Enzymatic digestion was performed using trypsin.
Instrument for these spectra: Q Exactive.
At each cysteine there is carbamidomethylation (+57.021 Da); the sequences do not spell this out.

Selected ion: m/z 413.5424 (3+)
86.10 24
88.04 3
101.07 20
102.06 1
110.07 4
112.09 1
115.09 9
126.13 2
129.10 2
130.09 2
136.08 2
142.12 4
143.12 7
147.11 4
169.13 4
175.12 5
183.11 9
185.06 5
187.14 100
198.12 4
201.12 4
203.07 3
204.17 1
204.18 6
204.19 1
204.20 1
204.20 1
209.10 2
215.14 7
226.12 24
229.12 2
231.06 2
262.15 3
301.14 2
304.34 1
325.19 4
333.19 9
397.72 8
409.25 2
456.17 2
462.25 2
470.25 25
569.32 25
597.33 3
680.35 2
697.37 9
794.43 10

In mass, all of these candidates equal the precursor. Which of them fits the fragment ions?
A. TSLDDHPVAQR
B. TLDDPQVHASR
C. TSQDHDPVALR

B fits best. Per candidate, the matched b and y ions number 1 for A, 9 for B and 1 for C.

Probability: 99%
Explained peaks: 175.12: y1; 262.15: y2; 333.19: y3; 470.25: y4; 569.32: y5; 697.37: y6; 794.43: y7; 397.72: y7^2; 215.14: b2; 680.35: y6-NH3; 187.14: a2; 198.12: internal PQ-CO; 201.12: internal LD-CO; 203.07: internal DD-CO; 209.10: internal HA; 226.12: internal PQ; 229.12: internal LD; 231.06: internal DD; 325.19: internal PQV; 456.17: internal DDPQ; 462.25: internal PQVH; 86.10: imm(L/I); 88.04: imm(D); 101.07: imm(Q); 110.07: imm(H); 112.09: imm(R-NH3)